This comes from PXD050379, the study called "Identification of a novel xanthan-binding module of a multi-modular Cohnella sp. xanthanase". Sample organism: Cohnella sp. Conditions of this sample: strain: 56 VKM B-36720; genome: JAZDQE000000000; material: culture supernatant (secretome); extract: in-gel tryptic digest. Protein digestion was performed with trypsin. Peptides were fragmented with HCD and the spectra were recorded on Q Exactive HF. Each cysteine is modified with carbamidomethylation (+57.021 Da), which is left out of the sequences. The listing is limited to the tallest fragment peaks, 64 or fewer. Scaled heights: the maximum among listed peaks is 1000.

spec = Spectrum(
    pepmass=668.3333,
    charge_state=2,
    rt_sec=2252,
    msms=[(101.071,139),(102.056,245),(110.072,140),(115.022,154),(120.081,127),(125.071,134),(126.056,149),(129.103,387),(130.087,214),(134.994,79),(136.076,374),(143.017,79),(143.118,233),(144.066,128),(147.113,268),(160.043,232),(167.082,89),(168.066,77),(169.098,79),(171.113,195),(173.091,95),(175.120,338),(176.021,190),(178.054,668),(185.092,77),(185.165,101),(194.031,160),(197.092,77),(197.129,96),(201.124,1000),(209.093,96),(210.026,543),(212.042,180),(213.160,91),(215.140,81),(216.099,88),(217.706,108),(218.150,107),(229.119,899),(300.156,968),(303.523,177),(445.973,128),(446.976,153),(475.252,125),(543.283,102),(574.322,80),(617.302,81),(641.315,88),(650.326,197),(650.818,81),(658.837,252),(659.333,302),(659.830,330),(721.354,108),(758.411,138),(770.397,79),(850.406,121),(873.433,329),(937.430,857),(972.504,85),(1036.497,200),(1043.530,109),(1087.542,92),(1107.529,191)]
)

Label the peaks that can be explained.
{"y1": 147.11, "y2": 218.15, "y4": 475.25, "y5": 574.32, "y6": 721.35, "y7": 850.41, "y8": 937.43, "y9": 1036.50, "y10": 1107.53, "b2": 229.12, "b3": 300.16, "y1-H2O": 129.10, "y1-NH3": 130.09, "y8-CH4SO": 873.43, "y9-CH4SO": 972.50, "a2": 201.12, "Q immonium": 101.07, "E immonium": 102.06}

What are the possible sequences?
DIAVSEM(+15.99)VEQAK
P(correct): 99%

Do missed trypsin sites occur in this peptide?
None were missed.